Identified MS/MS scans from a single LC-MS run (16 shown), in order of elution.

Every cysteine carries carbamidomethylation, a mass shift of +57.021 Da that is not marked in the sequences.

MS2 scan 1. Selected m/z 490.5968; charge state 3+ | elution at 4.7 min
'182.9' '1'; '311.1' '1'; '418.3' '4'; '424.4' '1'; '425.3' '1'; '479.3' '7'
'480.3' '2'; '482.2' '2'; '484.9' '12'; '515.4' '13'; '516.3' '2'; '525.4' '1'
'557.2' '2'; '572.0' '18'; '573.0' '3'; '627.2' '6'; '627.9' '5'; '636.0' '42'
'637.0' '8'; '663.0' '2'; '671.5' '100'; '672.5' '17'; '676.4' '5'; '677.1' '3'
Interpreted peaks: 515.4 -> y8++ | 572.0 -> y9++ | 636.0 -> y10++ | 671.5 -> y11++ | 484.9 -> p-H2O+++
Candidate peptides:
1. KAQIACQQPNRR (confidence 99%)
Modified residues: only the fixed ones; Explained intensity: 71%; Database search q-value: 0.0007

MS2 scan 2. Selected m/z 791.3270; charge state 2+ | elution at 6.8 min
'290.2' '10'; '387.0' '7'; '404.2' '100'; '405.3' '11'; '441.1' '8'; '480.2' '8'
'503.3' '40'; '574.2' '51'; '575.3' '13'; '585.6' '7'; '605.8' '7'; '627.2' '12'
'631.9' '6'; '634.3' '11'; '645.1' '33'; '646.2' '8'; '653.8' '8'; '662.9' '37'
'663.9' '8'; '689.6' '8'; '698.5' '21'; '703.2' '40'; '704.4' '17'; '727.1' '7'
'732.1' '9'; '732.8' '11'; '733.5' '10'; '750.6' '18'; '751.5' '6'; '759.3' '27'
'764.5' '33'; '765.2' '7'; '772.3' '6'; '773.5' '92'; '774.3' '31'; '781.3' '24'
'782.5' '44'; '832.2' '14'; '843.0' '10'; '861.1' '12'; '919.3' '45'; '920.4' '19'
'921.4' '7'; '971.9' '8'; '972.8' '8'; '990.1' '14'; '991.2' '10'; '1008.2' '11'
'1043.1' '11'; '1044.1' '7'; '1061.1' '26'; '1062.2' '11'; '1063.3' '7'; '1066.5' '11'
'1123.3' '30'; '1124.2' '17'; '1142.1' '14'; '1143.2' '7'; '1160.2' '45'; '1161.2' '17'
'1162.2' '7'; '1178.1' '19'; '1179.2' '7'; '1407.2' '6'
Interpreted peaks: 290.2 -> y2 | 404.2 -> y3 | 503.3 -> y4 | 574.2 -> y5 | 703.2 -> y6 | 832.2 -> y7 | 919.3 -> y8 | 1066.5 -> y9 | 1123.3 -> y10 | 605.8 -> y11++ | 634.3 -> y12++ | 698.5 -> y14++ | 1008.2 -> b11 | 1178.1 -> b13 | 1407.2 -> b15 | 387.0 -> y3-NH3 | 653.8 -> y13-H2O++ | 441.1 -> b6-H2O | 645.1 -> b8-H2O | 732.1 -> b9-H2O | 861.1 -> b10-H2O | 1160.2 -> b13-H2O | 662.9 -> y13++ or b8 | 782.5 -> p-H2O++ | 405.3 -> y3 13C | 575.3 -> y5 13C | 646.2 -> b8-H2O 13C | 704.4 -> y6 13C | 920.4 -> y8 13C | 1124.2 -> y10 13C | 1161.2 -> b13-H2O 13C | 1179.2 -> b13 13C
Candidate peptides:
1. EGAGGSGM[+15.9949]SEEAVNDR (confidence 99%)
Modified residues: oxidation on M8; Explained intensity: 61%; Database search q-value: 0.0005

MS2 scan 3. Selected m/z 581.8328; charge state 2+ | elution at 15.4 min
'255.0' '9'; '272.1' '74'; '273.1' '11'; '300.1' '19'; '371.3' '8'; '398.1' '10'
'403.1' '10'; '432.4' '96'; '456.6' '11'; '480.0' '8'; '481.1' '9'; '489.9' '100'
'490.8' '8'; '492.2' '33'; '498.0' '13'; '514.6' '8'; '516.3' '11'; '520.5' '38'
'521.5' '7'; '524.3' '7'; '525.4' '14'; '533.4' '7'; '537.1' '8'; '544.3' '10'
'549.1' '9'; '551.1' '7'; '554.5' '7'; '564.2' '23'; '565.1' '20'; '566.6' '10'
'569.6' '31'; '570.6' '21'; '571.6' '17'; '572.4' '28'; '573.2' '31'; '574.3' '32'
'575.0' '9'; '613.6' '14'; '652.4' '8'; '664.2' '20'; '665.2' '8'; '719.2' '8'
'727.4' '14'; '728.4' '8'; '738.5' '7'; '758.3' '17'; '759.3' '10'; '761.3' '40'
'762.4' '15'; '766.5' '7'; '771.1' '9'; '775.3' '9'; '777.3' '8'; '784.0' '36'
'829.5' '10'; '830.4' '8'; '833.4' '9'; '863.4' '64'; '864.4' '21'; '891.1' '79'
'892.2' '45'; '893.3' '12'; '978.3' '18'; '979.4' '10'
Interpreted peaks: 371.3 -> y3 | 652.4 -> y6 | 766.5 -> y7 | 863.4 -> y8 | 432.4 -> y8++ | 489.9 -> y9++ | 525.4 -> y10++ | 300.1 -> b3 | 255.0 -> y2-NH3 | 775.3 -> b8-NH3 | 272.1 -> y2 or a3 | 564.2 -> b6-H2O or y5-NH3 | 864.4 -> y8 13C
Candidate peptides:
1. LADPNAPLVPR (confidence 99%)
Modified residues: none; Explained intensity: 35%; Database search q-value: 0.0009

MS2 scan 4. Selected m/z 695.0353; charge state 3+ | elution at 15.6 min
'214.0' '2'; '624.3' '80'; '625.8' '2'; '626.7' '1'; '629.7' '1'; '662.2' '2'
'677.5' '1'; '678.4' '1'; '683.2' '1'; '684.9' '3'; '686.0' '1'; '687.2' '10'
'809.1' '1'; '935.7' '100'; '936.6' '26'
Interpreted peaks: 935.7 -> y18++ | 624.3 -> y18+++ | 214.0 -> b2
Candidate peptides:
1. NVPGVSASLGDAQRDQVTIR (confidence 90%)
Modified residues: none; Explained intensity: 78%; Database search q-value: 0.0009

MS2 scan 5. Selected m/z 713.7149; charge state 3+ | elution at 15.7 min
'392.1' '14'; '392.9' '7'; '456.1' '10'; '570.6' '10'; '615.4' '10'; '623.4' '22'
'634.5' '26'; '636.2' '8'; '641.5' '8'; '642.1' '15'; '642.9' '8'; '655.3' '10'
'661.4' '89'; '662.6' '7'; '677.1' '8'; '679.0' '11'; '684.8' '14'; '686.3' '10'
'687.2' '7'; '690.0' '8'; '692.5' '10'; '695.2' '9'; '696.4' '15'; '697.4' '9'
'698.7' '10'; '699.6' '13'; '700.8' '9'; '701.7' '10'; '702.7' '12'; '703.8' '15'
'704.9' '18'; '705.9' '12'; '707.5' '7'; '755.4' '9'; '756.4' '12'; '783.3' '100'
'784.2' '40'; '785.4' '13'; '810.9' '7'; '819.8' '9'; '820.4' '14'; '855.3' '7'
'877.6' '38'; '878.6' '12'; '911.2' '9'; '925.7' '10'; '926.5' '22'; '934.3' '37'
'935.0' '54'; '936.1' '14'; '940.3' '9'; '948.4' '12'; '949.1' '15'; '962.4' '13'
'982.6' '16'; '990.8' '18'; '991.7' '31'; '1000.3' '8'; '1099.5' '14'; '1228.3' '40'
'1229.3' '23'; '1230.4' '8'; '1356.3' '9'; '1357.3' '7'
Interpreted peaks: 686.3 -> y7 | 783.3 -> y8 | 392.1 -> y8++ | 911.2 -> y9 | 456.1 -> y9++ | 570.6 -> y11++ | 634.5 -> y12++ | 698.7 -> y13++ | 755.4 -> y14++ | 820.4 -> y15++ | 877.6 -> y16++ | 934.3 -> y17++ | 623.4 -> y17+++ | 990.8 -> y18++ | 661.4 -> y18+++ | 684.8 -> y19+++ | 1000.3 -> b9 | 1099.5 -> b10 | 1228.3 -> b11 | 679.0 -> b12++ | 948.4 -> b18++ | 810.9 -> y15-H2O++ | 855.3 -> b8-NH3 | 784.2 -> y8 13C | 1229.3 -> b11 13C
Candidate peptides:
1. SALNDELEKVEKPAGISNPK (confidence 99%)
Modified residues: none; Explained intensity: 55%; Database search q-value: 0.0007

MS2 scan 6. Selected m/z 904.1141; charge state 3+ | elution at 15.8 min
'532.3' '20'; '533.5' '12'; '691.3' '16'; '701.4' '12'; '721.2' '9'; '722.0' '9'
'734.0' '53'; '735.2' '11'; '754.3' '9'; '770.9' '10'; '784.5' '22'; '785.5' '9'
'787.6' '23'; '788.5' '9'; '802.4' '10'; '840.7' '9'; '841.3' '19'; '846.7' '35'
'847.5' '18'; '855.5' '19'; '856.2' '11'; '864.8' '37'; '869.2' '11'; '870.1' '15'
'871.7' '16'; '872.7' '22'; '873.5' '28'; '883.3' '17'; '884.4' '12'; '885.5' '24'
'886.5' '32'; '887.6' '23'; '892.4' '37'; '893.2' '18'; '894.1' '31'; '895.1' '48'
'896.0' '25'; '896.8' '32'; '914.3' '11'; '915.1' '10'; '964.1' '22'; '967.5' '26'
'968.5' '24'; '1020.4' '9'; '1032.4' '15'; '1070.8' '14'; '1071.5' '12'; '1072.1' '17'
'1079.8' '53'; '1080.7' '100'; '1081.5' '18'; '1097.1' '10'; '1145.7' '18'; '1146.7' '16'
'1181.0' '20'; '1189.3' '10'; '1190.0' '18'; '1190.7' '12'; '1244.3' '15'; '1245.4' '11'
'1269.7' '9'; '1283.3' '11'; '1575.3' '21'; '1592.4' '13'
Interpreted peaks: 784.5 -> y6 | 883.3 -> y7 | 1020.4 -> y8 | 734.0 -> y13++ | 967.5 -> y18++ | 1079.8 -> y20++ | 1145.7 -> y21++ | 1269.7 -> y23++ | 914.3 -> b18++ | 964.1 -> b19++ | 1032.4 -> b20++ | 1190.0 -> b23++ | 785.5 -> y6 13C
Candidate peptides:
1. TATFMPKPVVGDNGSGMHVHQSVWK (confidence 90%)
Modified residues: none; Explained intensity: 22%; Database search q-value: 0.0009

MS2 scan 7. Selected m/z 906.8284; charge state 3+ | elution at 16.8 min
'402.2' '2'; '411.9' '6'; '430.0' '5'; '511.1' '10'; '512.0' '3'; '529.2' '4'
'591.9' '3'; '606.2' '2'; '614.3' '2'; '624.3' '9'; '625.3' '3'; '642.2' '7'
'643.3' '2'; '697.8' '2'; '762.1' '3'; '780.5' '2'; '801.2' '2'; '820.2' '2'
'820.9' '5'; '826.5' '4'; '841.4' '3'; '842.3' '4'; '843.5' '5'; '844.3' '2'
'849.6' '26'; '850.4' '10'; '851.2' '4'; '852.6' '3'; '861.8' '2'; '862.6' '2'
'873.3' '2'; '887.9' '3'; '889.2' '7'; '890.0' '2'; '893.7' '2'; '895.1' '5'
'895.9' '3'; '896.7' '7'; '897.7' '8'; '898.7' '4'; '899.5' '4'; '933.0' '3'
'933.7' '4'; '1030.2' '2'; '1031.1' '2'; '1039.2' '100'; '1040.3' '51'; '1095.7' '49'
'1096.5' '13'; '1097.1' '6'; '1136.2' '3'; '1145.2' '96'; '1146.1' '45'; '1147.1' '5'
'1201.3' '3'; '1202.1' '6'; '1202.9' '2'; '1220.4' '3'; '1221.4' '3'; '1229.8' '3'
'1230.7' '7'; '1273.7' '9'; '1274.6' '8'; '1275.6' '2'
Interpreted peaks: 762.1 -> y15++ | 897.7 -> y18++ | 933.0 -> y19++ | 1039.2 -> y21++ | 1095.7 -> y22++ | 1145.2 -> y23++ | 1273.7 -> y26++ | 849.6 -> y26+++ | 529.2 -> b6 | 850.4 -> y9-H2O | 624.3 -> b7-H2O | 625.3 -> b7-H2O 13C
Candidate peptides:
1. TASGIVIPDAAAEKPDQGEVLAVGPGKK (confidence 99%)
Modified residues: none; Explained intensity: 53%; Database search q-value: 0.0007

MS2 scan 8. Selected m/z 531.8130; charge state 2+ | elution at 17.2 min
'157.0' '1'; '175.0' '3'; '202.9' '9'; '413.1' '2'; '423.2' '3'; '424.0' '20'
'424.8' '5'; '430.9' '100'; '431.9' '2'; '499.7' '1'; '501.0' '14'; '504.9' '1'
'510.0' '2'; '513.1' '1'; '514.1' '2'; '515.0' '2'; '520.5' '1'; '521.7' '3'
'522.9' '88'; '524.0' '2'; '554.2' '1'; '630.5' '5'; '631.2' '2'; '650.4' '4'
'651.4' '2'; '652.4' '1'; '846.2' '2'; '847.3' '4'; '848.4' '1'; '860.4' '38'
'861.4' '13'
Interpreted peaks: 423.2 -> y3 | 650.4 -> y6 | 860.4 -> y8 | 430.9 -> y8++ | 202.9 -> b2 | 413.1 -> b4 | 175.0 -> a2 | 522.9 -> p-H2O++ | 651.4 -> y6 13C | 861.4 -> y8 13C
Candidate peptides:
1. TTPLGAVIYK (confidence 85%)
2. something unlisted (confidence 15%)
Modified residues: none; Explained intensity: 78%; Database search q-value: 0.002

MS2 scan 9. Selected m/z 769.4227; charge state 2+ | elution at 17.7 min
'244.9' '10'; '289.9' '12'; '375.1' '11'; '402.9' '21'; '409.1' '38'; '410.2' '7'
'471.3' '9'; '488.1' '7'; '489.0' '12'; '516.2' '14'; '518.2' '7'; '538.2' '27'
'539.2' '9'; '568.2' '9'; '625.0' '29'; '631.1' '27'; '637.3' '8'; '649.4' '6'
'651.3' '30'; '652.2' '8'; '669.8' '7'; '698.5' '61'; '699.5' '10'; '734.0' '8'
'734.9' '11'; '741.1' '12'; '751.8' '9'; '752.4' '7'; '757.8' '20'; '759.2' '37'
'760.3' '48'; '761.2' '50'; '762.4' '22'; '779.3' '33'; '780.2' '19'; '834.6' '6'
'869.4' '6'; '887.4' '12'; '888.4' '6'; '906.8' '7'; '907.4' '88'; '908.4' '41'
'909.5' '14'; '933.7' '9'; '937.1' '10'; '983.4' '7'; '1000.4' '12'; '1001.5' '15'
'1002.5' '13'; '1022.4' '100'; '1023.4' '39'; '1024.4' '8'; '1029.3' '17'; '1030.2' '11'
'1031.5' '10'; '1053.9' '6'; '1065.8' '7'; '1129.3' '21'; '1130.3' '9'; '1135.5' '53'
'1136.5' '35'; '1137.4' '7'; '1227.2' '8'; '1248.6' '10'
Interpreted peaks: 409.1 -> y3 | 538.2 -> y4 | 651.3 -> y5 | 779.3 -> y6 | 907.4 -> y7 | 1022.4 -> y8 | 1135.5 -> y9 | 568.2 -> y9++ | 1248.6 -> y10 | 625.0 -> y10++ | 698.5 -> y11++ | 734.0 -> y12++ | 516.2 -> b5 | 759.2 -> b7 | 887.4 -> b8 | 1000.4 -> b9 | 869.4 -> b8-H2O | 983.4 -> b9-NH3 | 375.1 -> a4 | 488.1 -> a5 | 760.3 -> p-H2O++ | 410.2 -> y3 13C | 539.2 -> y4 13C | 652.2 -> y5 13C | 780.2 -> y6 13C | 888.4 -> b8 13C | 908.4 -> y7 13C | 1023.4 -> y8 13C | 1136.5 -> y9 13C
Candidate peptides:
1. AAFLLDKQIEYAR (confidence 99%)
Modified residues: none; Explained intensity: 65%; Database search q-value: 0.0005

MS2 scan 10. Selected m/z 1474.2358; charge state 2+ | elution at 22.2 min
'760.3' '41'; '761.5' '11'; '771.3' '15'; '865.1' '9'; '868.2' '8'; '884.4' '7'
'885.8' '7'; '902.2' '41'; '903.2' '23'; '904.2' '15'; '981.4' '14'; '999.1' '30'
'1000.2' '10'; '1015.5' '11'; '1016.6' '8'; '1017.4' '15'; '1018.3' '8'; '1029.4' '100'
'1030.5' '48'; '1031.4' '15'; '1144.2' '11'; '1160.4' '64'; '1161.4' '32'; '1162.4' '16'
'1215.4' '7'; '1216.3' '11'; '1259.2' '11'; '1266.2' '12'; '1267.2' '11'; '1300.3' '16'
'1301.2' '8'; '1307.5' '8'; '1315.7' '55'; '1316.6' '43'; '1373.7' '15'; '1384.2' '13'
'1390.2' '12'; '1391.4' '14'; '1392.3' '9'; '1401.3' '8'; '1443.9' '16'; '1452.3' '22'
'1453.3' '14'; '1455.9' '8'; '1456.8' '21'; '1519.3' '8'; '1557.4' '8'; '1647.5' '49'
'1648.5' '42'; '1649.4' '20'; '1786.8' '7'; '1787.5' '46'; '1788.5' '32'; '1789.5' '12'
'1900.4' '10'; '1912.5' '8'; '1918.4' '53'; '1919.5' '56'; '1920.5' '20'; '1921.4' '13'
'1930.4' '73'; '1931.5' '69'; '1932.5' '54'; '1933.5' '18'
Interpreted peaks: 760.3 -> y7 | 1029.4 -> y10 | 1160.4 -> y11 | 1647.5 -> y15 | 1215.4 -> y23++ | 1266.2 -> y24++ | 1315.7 -> y25++ | 904.2 -> b9 | 1017.4 -> b10 | 1557.4 -> b15 | 1401.3 -> b27++ | 761.5 -> y7 13C | 1018.3 -> b10 13C | 1030.5 -> y10 13C | 1161.4 -> y11 13C | 1648.5 -> y15 13C
Candidate peptides:
1. TTDVTGSIELPADKEMVMPGDNVSITVK (confidence 99%)
Modified residues: none; Explained intensity: 35%; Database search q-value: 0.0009

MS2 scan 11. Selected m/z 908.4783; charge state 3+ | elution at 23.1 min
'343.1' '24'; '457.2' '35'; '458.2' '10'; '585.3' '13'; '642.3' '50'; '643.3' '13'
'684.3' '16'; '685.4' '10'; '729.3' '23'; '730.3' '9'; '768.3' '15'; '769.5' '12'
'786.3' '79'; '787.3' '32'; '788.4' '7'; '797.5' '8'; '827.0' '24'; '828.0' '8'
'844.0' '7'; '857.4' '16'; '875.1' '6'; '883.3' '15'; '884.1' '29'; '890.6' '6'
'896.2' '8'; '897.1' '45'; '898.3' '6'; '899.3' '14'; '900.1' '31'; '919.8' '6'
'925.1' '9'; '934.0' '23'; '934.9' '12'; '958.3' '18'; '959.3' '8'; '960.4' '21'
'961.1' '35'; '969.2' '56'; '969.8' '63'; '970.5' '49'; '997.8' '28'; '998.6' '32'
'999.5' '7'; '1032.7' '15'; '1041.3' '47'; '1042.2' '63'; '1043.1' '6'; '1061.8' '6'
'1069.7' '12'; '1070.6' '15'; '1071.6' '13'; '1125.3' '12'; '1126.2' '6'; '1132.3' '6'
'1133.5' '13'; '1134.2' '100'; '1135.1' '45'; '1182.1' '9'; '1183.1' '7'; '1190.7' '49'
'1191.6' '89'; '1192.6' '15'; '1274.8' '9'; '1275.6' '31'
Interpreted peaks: 343.1 -> y3 | 457.2 -> y4 | 585.3 -> y5 | 642.3 -> y6 | 729.3 -> y7 | 786.3 -> y8 | 857.4 -> y9 | 827.0 -> b16++ | 883.3 -> b17++ | 934.0 -> b18++ | 969.8 -> b19++ | 1041.3 -> b21++ | 1070.6 -> b22++ | 1134.2 -> b23++ | 1275.6 -> b26++ | 925.1 -> b18-H2O++ | 1032.7 -> b21-H2O++ | 1182.1 -> b24-H2O++ | 768.3 -> y8-H2O or b15-H2O++ | 958.3 -> y10 or y19++ | 458.2 -> y4 13C | 643.3 -> y6 13C | 730.3 -> y7 13C | 787.3 -> y8 13C
Candidate peptides:
1. AKVAPDQVSEVIMGQVLTAGSGQNPAR (confidence 90%)
Modified residues: none; Explained intensity: 46%; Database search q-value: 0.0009

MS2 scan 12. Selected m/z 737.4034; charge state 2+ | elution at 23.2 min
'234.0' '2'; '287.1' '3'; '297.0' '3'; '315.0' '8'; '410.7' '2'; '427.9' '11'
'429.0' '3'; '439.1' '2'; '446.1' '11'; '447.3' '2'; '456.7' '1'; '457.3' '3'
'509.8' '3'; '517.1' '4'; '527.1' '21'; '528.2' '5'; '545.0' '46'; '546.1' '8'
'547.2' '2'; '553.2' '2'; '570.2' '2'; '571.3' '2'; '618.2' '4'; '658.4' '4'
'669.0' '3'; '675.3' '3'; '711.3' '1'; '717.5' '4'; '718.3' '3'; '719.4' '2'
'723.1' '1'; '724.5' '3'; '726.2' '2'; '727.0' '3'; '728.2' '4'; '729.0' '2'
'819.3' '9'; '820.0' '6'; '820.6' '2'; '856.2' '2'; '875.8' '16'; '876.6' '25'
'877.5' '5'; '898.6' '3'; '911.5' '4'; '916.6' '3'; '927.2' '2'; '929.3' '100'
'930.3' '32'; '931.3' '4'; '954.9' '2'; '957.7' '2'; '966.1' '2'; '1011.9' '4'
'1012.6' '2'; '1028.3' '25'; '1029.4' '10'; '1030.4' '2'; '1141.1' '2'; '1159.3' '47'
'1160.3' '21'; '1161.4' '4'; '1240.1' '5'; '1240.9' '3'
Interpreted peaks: 234.0 -> y2 | 618.2 -> y6 | 929.3 -> y9 | 1159.3 -> y11 | 658.4 -> y13++ | 315.0 -> b4 | 545.0 -> b6 | 856.2 -> b9 | 927.2 -> b10 | 297.0 -> b4-H2O | 427.9 -> b5-H2O | 527.1 -> b6-H2O | 287.1 -> a4 | 517.1 -> a6 | 446.1 -> y4 or b5 | 1028.3 -> b11 or y10 | 728.2 -> p-H2O++ | 528.2 -> b6-H2O 13C | 546.1 -> b6 13C | 930.3 -> y9 13C | 1160.3 -> y11 13C
Candidate peptides:
1. SAGVMVPDVATLVSK (confidence 99%)
Modified residues: none; Explained intensity: 69%; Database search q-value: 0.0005

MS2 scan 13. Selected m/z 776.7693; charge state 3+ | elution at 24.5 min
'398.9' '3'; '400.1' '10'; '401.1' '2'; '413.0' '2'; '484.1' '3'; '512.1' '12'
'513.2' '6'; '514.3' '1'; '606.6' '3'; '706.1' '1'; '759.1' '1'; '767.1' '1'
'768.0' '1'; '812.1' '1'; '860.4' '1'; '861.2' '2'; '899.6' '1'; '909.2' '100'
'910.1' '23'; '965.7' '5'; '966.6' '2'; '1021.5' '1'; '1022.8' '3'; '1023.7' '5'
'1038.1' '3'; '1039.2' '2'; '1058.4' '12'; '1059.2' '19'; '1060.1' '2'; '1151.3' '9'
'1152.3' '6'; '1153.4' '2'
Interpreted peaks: 909.2 -> y16++ | 965.7 -> y17++ | 1022.8 -> y18++ | 1058.4 -> y19++ | 398.9 -> b4 | 512.1 -> b5 | 484.1 -> a5
Candidate peptides:
1. IVADIPPGLPSELLEQRPDIR (confidence 90%)
Modified residues: none; Explained intensity: 56%; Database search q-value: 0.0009

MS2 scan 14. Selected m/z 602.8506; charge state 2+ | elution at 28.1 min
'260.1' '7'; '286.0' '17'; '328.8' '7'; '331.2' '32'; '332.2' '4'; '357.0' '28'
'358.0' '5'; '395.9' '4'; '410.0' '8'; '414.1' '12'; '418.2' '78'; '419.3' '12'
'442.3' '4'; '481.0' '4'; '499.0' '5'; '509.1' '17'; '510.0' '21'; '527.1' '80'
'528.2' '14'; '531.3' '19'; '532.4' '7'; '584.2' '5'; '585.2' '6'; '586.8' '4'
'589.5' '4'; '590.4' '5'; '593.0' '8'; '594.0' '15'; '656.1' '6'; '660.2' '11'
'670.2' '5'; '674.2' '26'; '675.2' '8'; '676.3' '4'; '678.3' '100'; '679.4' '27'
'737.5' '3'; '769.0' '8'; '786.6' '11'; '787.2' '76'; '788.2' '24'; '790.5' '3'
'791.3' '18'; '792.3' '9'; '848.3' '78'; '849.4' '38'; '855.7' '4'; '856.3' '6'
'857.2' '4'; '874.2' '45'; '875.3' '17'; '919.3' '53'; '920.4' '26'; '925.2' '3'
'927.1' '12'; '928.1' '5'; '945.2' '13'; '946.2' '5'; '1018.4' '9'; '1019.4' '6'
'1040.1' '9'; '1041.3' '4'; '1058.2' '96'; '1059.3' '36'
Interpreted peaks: 260.1 -> y2 | 331.2 -> y3 | 418.2 -> y4 | 531.3 -> y5 | 678.3 -> y6 | 791.3 -> y7 | 848.3 -> y8 | 919.3 -> y9 | 1018.4 -> y10 | 286.0 -> b3 | 357.0 -> b4 | 414.1 -> b5 | 527.1 -> b6 | 674.2 -> b7 | 787.2 -> b8 | 874.2 -> b9 | 660.2 -> y6-H2O | 509.1 -> b6-H2O | 656.1 -> b7-H2O | 856.3 -> b9-H2O | 594.0 -> p-H2O++ | 358.0 -> b4 13C | 419.3 -> y4 13C | 528.2 -> b6 13C | 532.4 -> y5 13C | 675.2 -> b7 13C | 679.4 -> y6 13C | 788.2 -> b8 13C | 792.3 -> y7 13C | 849.4 -> y8 13C | 857.2 -> b9-H2O 13C | 875.3 -> b9 13C | 920.4 -> y9 13C | 1019.4 -> y10 13C
Candidate peptides:
1. ADVAGIFLSALK (confidence 99%)
Modified residues: none; Explained intensity: 75%; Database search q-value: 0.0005

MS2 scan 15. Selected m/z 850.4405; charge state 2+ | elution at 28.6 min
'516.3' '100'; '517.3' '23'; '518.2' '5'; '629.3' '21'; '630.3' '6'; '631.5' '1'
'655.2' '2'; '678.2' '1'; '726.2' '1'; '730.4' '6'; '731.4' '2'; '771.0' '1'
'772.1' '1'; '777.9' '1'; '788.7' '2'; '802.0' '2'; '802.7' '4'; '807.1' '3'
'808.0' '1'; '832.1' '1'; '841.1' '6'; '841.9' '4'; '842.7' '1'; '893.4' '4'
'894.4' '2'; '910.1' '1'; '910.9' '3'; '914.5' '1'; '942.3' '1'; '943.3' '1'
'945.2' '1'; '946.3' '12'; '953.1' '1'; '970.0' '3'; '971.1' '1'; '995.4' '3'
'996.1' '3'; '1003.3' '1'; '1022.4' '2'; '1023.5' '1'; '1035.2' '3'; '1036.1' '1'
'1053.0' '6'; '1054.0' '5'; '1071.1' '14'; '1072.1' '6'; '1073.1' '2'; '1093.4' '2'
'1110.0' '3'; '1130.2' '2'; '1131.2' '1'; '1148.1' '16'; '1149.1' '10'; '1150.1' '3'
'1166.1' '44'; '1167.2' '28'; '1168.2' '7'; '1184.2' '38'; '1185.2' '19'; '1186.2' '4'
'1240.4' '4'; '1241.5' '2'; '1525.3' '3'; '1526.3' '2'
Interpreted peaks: 516.3 -> y4 | 629.3 -> y5 | 730.4 -> y6 | 893.4 -> y7 | 1093.4 -> y9 | 1240.4 -> y10 | 1184.2 -> b11 | 517.3 -> y4 13C | 630.3 -> y5 13C | 731.4 -> y6 13C | 894.4 -> y7 13C | 1185.2 -> b11 13C | 1241.5 -> y10 13C
Candidate peptides:
1. STASIFAEYTLPMLR (confidence 99%)
Modified residues: none; Explained intensity: 49%; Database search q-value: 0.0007

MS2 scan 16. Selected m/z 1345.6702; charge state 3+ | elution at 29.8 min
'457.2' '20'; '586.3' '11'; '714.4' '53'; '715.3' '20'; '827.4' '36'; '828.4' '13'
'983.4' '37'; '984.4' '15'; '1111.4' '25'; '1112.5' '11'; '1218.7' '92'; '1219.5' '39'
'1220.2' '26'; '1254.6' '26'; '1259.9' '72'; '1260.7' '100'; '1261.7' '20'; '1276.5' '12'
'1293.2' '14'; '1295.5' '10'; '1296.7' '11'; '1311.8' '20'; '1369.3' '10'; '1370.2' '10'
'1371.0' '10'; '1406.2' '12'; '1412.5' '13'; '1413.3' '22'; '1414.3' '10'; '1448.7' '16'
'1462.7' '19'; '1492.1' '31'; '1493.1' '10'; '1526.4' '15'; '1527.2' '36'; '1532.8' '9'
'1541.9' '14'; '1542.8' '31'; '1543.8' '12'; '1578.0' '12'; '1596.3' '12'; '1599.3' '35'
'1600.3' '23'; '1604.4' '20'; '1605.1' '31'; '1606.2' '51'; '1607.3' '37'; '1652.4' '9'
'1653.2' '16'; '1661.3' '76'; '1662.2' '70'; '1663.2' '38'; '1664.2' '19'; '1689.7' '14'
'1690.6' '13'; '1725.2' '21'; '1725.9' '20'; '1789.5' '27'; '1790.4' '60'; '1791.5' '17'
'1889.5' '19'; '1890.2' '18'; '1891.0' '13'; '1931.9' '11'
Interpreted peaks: 457.2 -> y4 | 586.3 -> y5 | 714.4 -> y7 | 827.4 -> y8 | 983.4 -> y10 | 1111.4 -> y11 | 1295.5 -> y13 | 1218.7 -> y22++ | 1276.5 -> y23++ | 1311.8 -> y24++ | 1369.3 -> y25++ | 1412.5 -> y26++ | 1448.7 -> y27++ | 1492.1 -> y28++ | 1541.9 -> y29++ | 1578.0 -> y30++ | 1606.2 -> y31++ | 1889.5 -> y36++ | 1259.9 -> y36+++ | 1406.2 -> b27++ | 1462.7 -> b28++ | 1527.2 -> b29++ | 1605.1 -> b31++ | 1661.3 -> b32++ | 1689.7 -> b33++ | 1725.2 -> b34++ | 1652.4 -> b32-H2O++ | 715.3 -> y7 13C | 828.4 -> y8 13C | 984.4 -> y10 13C | 1112.5 -> y11 13C
Candidate peptides:
1. SAVPEQVLGATSASDADPQETKEWLEALQGVIGAEGPQR (confidence 99%)
Modified residues: none; Explained intensity: 51%; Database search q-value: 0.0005

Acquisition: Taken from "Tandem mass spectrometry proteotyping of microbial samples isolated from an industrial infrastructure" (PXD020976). Microbial isolates from water of two industrial radionuclide storage pools were cultured and identified by tandem mass spectrometry proteotyping (phylopeptidomics). Each isolate proteome was analysed to determine its taxonomy, with no experimental comparison between conditions. Protease for the digest: trypsin. Run on LTQ Orbitrap. Fragments were measured at unit resolution, so match them within 0.5 m/z.